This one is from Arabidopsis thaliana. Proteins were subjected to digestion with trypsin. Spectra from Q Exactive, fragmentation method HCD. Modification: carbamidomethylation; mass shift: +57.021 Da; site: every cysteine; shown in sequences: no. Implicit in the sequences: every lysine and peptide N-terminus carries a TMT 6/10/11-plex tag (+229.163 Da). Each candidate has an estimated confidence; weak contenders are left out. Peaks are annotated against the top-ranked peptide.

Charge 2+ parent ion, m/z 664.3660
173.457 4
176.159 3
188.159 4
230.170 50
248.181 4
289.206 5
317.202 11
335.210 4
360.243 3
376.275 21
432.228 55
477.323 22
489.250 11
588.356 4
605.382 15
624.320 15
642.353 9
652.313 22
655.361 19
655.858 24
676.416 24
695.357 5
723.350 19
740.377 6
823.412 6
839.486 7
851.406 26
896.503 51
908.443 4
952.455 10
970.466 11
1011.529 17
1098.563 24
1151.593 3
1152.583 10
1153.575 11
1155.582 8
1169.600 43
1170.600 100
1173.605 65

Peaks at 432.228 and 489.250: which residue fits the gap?
For a gap of 57.022, the match is glycine (G), with residue mass 57.021.

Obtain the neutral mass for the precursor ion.
From (m/z − 1.00728) × 2 we get 1326.717 Da.

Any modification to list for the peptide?
No reportable modification.

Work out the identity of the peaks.
376.275 y1 +K; 477.323 y2 +T; 605.382 y3 +Q; 676.416 y4 +A; 839.486 y5 +Y; 896.503 y6 +G; 1011.529 y7 +D; 317.202 b1 +S; 432.228 b2 +D; 489.250 b3 +G; 652.313 b4 +Y; 723.350 b5 +A; 851.406 b6 +Q; 952.455 b7 +T; 588.356 y3-NH3; 289.206 a1; 624.320 a4; 695.357 a5; 823.412 a6; 655.361 parent-H2O^2+; 655.858 parent-NH3^2+; 230.170 whole tag

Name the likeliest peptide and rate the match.
SDGYAQTK
Confidence: 0.99

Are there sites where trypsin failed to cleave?
No, none.

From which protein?
Glutathione S-transferase L3 (GSTL3, Q9LZ06), residues 213 to 220; it is shared, with other genes numbering 2.